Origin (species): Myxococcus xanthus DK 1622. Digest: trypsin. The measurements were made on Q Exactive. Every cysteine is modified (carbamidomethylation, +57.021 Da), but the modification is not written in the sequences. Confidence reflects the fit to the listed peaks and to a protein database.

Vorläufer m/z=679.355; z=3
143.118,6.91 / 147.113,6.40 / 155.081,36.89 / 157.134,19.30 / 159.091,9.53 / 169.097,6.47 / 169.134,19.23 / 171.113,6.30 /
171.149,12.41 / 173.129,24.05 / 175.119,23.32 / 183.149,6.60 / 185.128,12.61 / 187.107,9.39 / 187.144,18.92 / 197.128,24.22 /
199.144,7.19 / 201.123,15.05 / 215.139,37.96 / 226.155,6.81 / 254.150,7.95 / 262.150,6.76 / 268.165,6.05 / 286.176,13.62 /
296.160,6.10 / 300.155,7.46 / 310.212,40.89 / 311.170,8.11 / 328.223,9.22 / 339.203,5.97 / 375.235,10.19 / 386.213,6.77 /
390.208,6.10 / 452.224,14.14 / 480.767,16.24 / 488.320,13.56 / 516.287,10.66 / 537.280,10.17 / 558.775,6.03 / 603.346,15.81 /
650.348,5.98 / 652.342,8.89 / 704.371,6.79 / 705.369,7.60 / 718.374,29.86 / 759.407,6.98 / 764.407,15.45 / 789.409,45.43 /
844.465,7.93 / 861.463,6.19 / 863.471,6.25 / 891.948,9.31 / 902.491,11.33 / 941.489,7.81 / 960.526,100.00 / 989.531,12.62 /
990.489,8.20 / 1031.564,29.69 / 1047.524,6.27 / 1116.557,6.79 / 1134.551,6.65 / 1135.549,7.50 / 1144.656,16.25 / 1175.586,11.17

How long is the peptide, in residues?
20 residues.

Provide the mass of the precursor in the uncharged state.
2035.043 Da = 3 × (m/z − 1.00728).

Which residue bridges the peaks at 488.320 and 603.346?
The match is aspartate (D): gap 115.026, residue mass 115.027.

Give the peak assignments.
175.12 -> y1 +R, 262.15 -> y2 +S, 375.24 -> y3 +L, 488.32 -> y4 +L, 603.35 -> y5 +D, 718.37 -> y6 +D, 789.41 -> y7 +A, 902.49 -> y8 +L, 989.53 -> y9 +S, 1175.59 -> y11 +GE, 891.95 -> y17^2, 941.49 -> y18^2 +V, 155.08 -> b2 +GP, 254.15 -> b3 +V, 861.46 -> b9, 1047.52 -> b11 +GE, 1134.55 -> b12 +S, 1116.56 -> b12-H2O, 558.78 -> b12-H2O^2, 226.16 -> a3, 300.16 -> int(LGE), 1135.55 -> b12+i

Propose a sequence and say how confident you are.
GPVSQAHALGESLADDLLSR, 0.99
Apparently also in the isolation window: ITIAPVNIFAGSR/2 at m/z 679.90, with 215.14 -> b2, 328.22 -> b3, 390.21 -> y4, 537.28 -> y5, 764.41 -> y7, 863.47 -> y8, 960.53 -> y9, 1031.56 -> y10